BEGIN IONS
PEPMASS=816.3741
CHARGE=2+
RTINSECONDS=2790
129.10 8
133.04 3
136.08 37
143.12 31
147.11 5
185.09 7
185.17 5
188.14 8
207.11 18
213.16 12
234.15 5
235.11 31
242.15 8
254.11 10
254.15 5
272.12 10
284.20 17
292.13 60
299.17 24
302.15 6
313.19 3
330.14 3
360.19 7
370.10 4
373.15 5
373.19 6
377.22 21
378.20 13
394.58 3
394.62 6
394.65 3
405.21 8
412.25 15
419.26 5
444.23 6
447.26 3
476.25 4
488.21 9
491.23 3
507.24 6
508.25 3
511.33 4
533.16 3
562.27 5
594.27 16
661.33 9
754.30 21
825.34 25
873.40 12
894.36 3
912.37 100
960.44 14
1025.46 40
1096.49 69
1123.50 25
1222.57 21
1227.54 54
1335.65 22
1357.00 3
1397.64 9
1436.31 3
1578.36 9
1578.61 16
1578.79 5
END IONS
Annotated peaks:
| m/z | ion |
|---|---|
| 147.11 | y1 |
| 234.15 | y2 |
| 378.20 | y4 |
| 507.24 | y5 |
| 594.27 | y6 |
| 754.30 | y7 |
| 825.34 | y8 |
| 912.37 | y9 |
| 1025.46 | y10 |
| 1096.49 | y11 |
| 1227.54 | y12 |
| 1397.64 | y14 |
| 235.11 | b2 |
| 292.13 | b3 |
| 405.21 | b4 |
| 129.10 | y1-H2O |
| 360.19 | y4-H2O |
| 894.36 | y9-H2O |
| 207.11 | a2 |
| 377.22 | a4 |
| 242.15 | internal AGL |
| 302.15 | internal GLM |
| 373.19 | internal AGLM |
| 133.04 | immonium C(cam) |
| 136.08 | immonium Y |
Candidate: YAGLMAISAC[Carbamidomethyl]SEGSSK (almost certain)
Modified residues: carbamidomethylation on C10; Chemical formula: C67H110N18O25S2; Matched intensity: 62%; Bond coverage: 13 of 15; Protein's organism: Schistosoma mansoni; Measured neutral mass: 1630.734 Da; Order not fixed by the main ion series: Y1-A2, G13-S14

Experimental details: Sample source (organism): Schistosoma mansoni. The sample: material: esophageal fragment; time: adult, 45 days after mouse infection. The digesting enzyme was trypsin.